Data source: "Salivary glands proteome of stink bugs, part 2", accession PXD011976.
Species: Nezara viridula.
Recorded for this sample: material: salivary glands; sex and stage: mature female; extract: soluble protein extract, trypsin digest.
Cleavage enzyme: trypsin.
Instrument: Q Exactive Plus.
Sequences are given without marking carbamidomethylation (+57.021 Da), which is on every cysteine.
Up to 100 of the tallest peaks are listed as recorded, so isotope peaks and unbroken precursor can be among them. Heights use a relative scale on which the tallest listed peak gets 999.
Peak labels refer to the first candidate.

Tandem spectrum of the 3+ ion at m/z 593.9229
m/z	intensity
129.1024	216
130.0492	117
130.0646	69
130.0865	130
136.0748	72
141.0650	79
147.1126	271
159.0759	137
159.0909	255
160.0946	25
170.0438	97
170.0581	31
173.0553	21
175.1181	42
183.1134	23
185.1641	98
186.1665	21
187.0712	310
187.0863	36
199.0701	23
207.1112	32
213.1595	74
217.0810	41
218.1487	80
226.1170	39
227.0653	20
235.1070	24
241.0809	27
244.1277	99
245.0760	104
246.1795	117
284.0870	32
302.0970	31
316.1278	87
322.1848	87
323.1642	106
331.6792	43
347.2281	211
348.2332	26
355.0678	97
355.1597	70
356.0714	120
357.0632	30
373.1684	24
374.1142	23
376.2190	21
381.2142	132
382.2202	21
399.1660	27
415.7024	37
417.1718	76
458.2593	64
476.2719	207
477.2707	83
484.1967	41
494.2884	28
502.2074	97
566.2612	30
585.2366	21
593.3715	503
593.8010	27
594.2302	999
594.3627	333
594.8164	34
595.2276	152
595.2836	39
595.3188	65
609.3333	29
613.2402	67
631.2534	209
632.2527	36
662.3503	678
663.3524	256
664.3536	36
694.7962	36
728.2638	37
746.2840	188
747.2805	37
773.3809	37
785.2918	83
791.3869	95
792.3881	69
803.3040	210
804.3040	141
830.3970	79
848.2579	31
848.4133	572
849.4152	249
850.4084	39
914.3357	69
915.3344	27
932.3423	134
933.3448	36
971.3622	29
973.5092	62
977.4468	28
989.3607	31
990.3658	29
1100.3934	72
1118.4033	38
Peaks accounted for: y1-H2O (129.1024) | y1-NH3 (130.0865) | y1 (147.1126) | int GE-CO (159.0759) | immonium W (159.0909) | immonium W isotope (160.0946) | int DG (173.0553) | int GE (187.0712) | b3(2+) (187.0863) | int DE-CO (217.0810) | b2-H2O (226.1170) | int DE-H2O (227.0653) | b2 (244.1277) | int DE (245.0760) | y2 (246.1795) | int EDG-H2O (284.0870) | int EDG (302.0970) | b5(2+) (316.1278) | y5-NH3(2+) (323.1642) | y5(2+) (331.6792) | y3 (347.2281) | y3 isotope (348.2332) | b3-H2O (355.1597) | b3 (373.1684) | int DEE (374.1142) | int WET-H2O (399.1660) | y7-H2O(2+) (415.7024) | int WET (417.1718) | y4-H2O (458.2593) | y4 (476.2719) | y4 isotope (477.2707) | b4-H2O (484.1967) | b4 (502.2074) | y10-H2O(2+) (566.2612) | b5-H2O (613.2402) | b5 (631.2534) | b5 isotope (632.2527) | y5 (662.3503) | y5 isotope (663.3524) | y5 2nd isotope (664.3536) | b6-H2O (728.2638) | b6 (746.2840) | b6 isotope (747.2805) | y6-H2O (773.3809) | b7-H2O (785.2918) | y6 (791.3869) | y6 isotope (792.3881) | b7 (803.3040) | b7 isotope (804.3040) | y7-H2O (830.3970) | y7 (848.4133) | y7 isotope (849.4152) | b8-H2O (914.3357) | b8-H2O isotope (915.3344) | b8 (932.3423) | b8 isotope (933.3448) | b9-H2O (971.3622) | y8 (977.4468) | b9 (989.3607) | b9 isotope (990.3658) | b10-H2O (1100.3934) | b10 (1118.4033)
Putative peptide: KDEEEDGEGEWETVK (99%)
Mods: none
Molecular formula: C74H110N18O33
Theoretical neutral mass: 1778.7483 Da
Error: -0.8 ppm
Bond coverage: 13 of 14
Protein match: Eukaryotic translation initiation factor 3 subunit C (NEZAVI_LOCUS14530, A0A9P0HSJ9)
Residues: 270-284
Precursor neutral mass: 1778.747 Da
Residues the ladder does not order: K1-D2